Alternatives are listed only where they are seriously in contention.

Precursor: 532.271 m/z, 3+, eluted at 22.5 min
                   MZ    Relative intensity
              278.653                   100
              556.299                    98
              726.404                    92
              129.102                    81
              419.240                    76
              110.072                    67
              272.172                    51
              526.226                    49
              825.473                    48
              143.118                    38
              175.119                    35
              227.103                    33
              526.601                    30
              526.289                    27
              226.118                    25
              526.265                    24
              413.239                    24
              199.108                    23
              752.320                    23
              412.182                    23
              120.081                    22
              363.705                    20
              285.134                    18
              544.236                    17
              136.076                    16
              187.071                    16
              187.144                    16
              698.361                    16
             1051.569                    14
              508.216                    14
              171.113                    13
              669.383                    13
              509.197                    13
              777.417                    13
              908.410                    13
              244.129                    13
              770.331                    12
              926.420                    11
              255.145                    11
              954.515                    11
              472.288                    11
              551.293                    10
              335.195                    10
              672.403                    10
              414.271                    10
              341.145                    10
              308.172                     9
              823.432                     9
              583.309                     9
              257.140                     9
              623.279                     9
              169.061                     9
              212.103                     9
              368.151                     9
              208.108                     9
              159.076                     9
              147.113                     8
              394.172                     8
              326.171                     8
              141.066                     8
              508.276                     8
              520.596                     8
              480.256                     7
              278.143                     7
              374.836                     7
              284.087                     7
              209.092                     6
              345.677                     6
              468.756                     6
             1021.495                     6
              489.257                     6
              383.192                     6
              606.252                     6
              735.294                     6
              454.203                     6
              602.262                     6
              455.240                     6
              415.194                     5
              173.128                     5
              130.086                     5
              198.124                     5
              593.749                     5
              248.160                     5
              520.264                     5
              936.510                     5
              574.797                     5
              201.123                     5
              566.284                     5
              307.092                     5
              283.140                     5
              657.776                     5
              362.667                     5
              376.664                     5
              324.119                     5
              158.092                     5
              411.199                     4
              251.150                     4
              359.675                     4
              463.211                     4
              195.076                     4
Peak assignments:
175.119 y1
272.172 y2
419.240 y3
556.299 y4
278.653 y4^2
669.383 y5
335.195 y5^2
726.404 y6
363.705 y6^2
825.473 y7
413.239 y7^2
954.515 y8
1051.569 y9
526.289 y9^2
583.309 y10^2
489.257 y13^3
187.071 b2
544.236 b5
770.331 b7
926.420 b9
158.092 y1-NH3
255.145 y2-NH3
936.510 y8-H2O
468.756 y8-H2O^2
574.797 y10-NH3^2
169.061 b2-H2O
284.087 b3-H2O
412.182 b4-H2O
526.226 b5-H2O
623.279 b6-H2O
752.320 b7-H2O
376.664 b7-H2O^2
908.410 b9-H2O
1021.495 b10-H2O
159.076 a2
526.265 precursor-H2O^3
143.118 internal-GI-CO
171.113 internal-GI
199.108 internal-PE-CO
209.092 internal-PE-H2O
212.103 internal-NP
227.103 internal-PE
244.129 internal-DK
251.150 internal-IH
257.140 internal-HF-CO
285.134 internal-HF
308.172 internal-GIH
326.171 internal-PEV
341.145 internal-NPE
383.192 internal-PEVG
415.194 internal-GDKN
455.240 internal-GIHF
110.072 H immonium
120.081 F immonium
526.601 precursor-H2O^3+i
Sequence: EGDKNPEVGIHFPR
Est. probability: 99%
Modified residues: none
Calculated mass: 1593.7900 Da
Matched intensity: 74%
Bonds covered: 12 of 13
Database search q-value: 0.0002
Organism: Acetivibrio thermocellus
Precursor neutral mass: 1593.791 Da
Order not fixed by the main ion series: D3-K4

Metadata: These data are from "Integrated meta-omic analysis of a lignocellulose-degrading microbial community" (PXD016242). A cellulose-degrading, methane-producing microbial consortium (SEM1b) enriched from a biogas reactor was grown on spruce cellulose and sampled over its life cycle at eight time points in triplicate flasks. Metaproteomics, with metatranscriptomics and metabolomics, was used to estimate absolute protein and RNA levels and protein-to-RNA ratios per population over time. Recorded for this sample: organism: SEM1b microbial consortium (Ruminiclostridium thermocellum, Coprothermobacter proteolyticus, Methanothermobacter thermautotrophicus and others); material: cells from culture; medium: spruce cellulose medium; time: 23 h. Peptides were generated by digestion with trypsin. Mass spectrometer Q Exactive, fragmentation HCD.